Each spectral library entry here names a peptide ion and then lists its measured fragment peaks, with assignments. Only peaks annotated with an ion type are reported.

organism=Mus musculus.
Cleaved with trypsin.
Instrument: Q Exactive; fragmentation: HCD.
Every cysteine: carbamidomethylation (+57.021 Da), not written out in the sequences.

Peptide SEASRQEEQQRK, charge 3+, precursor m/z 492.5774
102.056 -> I=2 (imm. E)
129.103 -> I=6 (y1-H2O)
130.086 -> I=2 (y1-NH3)
147.113 -> I=7 (y1)
189.087 -> I=42 (a2)
217.082 -> I=30 (b2)
431.275 -> I=2 (y3)
463.568 -> I=2 (y11(3+))
486.576 -> I=2 (precursor-H2O(3+))
551.294 -> I=1 (y8(2+))
559.333 -> I=5 (y4)
594.808 -> I=20 (y9(2+))
621.323 -> I=6 (y10-H2O(2+))
621.816 -> I=22 (y10-NH3(2+))
630.328 -> I=100 (y10(2+))
685.841 -> I=7 (y11-H2O(2+))
694.848 -> I=13 (y11(2+))
Reliability: 99%